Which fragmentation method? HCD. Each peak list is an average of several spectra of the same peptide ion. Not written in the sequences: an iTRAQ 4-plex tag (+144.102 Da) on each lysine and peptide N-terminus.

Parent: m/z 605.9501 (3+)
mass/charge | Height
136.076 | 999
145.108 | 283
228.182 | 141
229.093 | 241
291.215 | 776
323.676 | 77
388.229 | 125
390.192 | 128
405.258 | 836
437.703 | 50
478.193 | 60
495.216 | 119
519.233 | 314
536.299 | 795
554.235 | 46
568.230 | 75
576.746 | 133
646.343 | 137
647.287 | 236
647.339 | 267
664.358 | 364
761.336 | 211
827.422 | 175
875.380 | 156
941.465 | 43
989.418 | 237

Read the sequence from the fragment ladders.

The precursor at m/z 605.9501, charge 3+, has a neutral mass of 1814.828 Da.

y ladder from the C-terminus, baseline water + proton = 19.018:
y1 291.215: +272.197 = K(+144.10)
y2 405.258: +114.043 = N
y3 536.299: +131.041 = M
y4 664.358: +128.059 = Q
y5 827.422: +163.064 = Y
y6 941.465: +114.043 = N
From: last y ion; to: whole peptide (MH+); difference: 874.37 = an unresolved gap

Start at 1.007 (a proton) and follow the b series from the N-terminus:
b2 390.192: +389.185 = possibly M + N, after taking off the terminal +144.10 (order not shown)
b3 519.233: +129.041 = E
b4 647.287: +128.054 = Q
b5 761.336: +114.049 = N
b6 875.380: +114.044 = N
b7 989.418: +114.038 = N

Together the steps give (389.185 Da)EQNNNYQMNK, with each open stretch written as its mass.

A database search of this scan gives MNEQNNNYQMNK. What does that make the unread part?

389.185 Da is (itraq4)-MN, whose residues add up to 389.185.
The whole peptide comes to 1814.828 Da, against 1814.828 measured.

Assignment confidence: 99%
Annotation: Imm-Y = 136.076; y2+ = 405.258; y3+ = 536.299; y1+ = 291.215; y4+ = 664.358; b3+ = 519.233; intact tag = 145.108; y4-NH3+ = 647.339; internal NN = 229.093; b7+ = 989.418; b4+ = 647.287; b5+ = 761.336; y5+ = 827.422; b6+ = 875.380; y4-H2O+ = 646.343; b2+ = 390.192; y2-NH3+ = 388.229; y6+ = 941.465